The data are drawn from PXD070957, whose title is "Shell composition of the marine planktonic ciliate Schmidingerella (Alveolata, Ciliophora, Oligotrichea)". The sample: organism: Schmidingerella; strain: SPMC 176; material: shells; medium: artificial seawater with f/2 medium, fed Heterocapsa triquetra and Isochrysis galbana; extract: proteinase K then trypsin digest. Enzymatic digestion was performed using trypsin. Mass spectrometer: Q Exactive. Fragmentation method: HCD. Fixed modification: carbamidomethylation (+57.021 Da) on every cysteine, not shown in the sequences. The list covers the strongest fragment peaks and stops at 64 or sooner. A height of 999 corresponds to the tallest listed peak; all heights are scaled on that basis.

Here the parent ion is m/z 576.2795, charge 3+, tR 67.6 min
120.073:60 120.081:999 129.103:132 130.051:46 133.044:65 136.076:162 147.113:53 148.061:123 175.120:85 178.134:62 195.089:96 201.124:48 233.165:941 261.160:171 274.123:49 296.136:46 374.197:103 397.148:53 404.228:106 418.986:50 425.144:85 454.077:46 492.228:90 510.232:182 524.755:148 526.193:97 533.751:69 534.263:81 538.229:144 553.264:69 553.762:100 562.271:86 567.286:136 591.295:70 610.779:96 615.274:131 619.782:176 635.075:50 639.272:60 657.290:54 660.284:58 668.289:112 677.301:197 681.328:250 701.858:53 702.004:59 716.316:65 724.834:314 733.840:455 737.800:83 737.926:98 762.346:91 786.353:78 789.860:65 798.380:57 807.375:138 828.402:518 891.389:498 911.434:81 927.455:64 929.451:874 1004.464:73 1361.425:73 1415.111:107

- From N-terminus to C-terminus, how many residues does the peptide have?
  The peptide has 14 residues.

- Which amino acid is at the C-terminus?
  R = arginine.

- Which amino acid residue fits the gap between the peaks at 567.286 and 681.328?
  Observed difference: 114.042. Matching residue: asparagine (N). Residue mass: 114.043.

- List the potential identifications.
    LFLDDGHTFNYQTR [confident, 99%]

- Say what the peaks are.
  175.120 is y1, 404.228 is y3, 567.286 is y4, 681.328 is y5, 828.402 is y6, 929.451 is y7, 533.751 is y8^2, 562.271 is y9^2, 619.782 is y10^2, 677.301 is y11^2, 733.840 is y12^2, 807.375 is y13^2, 261.160 is b2, 798.380 is b7, 911.434 is y7-H2O, 524.755 is y8-H2O^2, 553.264 is y9-H2O^2, 553.762 is y9-NH3^2, 610.779 is y10-H2O^2, 668.289 is y11-H2O^2, 724.834 is y12-H2O^2, 233.165 is a2, 195.089 is GH internal, 296.136 is GHT internal, 425.144 is DDGH internal, 120.081 is F immonium, 136.076 is Y immonium

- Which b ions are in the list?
  b2 and b7.

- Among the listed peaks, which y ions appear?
  y1, y3, y4, y5, y6, y7, y8, y9, y10, y11, y12 and y13.

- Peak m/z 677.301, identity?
  The m/z 677.301 peak is y11^2, meaning the last 11 residues (DDGHTFNYQTR), charge 2+.